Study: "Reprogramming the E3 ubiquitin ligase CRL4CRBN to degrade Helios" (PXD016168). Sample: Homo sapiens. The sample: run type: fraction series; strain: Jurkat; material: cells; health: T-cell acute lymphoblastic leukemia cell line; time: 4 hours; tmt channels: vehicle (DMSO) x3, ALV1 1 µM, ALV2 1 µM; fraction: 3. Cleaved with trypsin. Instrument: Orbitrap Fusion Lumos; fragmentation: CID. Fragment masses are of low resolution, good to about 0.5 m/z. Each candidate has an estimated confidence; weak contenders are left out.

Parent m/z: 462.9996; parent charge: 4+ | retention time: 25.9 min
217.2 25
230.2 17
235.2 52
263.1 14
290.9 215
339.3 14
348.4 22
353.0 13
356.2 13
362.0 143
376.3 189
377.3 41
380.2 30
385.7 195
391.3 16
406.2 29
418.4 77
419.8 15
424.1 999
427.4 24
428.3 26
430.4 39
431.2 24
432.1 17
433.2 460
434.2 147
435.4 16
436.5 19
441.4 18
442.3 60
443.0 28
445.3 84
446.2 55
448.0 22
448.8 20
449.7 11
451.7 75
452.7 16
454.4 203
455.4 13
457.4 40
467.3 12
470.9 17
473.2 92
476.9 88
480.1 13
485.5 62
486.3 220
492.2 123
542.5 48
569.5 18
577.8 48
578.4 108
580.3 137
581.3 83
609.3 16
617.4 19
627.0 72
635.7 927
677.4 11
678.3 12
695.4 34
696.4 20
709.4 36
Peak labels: 376.3 [y1+], 433.2 [y2+], 580.3 [y3+], 290.9 [y3++], 695.4 [y4+], 362.0 [b7+++], 577.8 [b8++], 385.7 [b8+++], 635.7 [b9++], 424.1 [b9+++], 473.2 [b10+++], 492.2 [b11+++], 377.3 [y1+ isotope], 434.2 [y2+ isotope], 696.4 [y4+ isotope]
ID: [TMT6plex]-RPFSHDNADFGK[TMT6plex]
How sure: almost certain
Modifications: a TMT 6/10/11-plex tag on the N-terminus and a TMT 6/10/11-plex tag on K12
Chemical formula: C77[13C]8H127N21[15N]2O23
Share of listed intensity explained: 66%
Backbone bonds with an ion: 5 of 11
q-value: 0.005
Protein: Serologically defined colon cancer antigen 8 (SDCCAG8, Q86SQ7)
Location: 204-215
Protein's organism: Homo sapiens
Residues whose order the peaks leave open: R1-N7